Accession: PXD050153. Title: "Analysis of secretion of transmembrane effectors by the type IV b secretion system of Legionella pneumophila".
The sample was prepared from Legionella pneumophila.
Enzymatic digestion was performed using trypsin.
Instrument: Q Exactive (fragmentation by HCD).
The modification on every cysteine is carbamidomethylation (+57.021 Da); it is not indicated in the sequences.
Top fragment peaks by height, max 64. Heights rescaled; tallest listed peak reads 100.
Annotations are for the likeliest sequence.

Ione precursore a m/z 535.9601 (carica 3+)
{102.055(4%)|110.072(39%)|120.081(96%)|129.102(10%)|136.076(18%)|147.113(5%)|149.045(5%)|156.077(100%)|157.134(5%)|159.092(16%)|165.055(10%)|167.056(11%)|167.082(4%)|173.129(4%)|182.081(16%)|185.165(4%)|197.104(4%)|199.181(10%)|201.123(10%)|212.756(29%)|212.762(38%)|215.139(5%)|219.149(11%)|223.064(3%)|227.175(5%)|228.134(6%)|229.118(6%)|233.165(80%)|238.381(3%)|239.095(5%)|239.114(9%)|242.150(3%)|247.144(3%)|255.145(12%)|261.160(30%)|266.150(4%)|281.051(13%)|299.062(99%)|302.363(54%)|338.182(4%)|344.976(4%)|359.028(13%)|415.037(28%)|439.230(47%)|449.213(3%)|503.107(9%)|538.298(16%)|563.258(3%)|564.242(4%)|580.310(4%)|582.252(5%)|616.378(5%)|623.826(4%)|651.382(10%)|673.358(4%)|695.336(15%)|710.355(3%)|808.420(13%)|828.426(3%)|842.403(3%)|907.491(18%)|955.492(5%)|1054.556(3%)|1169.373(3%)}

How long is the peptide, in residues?
Length: 14 residues.

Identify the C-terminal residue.
Histidine, H.

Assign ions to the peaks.
y1 (156.077), y2 (255.145), y4 (439.230), y5 (538.298), y6 (651.382), y11²⁺ (623.826), y12²⁺ (673.358), b2 (261.160), b7 (842.403), b8 (955.492), a2 (233.165), int. LI-CO (199.181), int. VE-CO (201.123), int. FV-CO (219.149), int. LI (227.175), int. VE (229.118), int. FV (247.144), int. SHL (338.182), imm(E) (102.055), imm(H) (110.072), imm(F) (120.081)

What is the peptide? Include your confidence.
LFVEESHLIVPSVH - 0.99

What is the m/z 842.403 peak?
The m/z 842.403 peak is b7, meaning the first 7 residues (LFVEESH), charge 1+.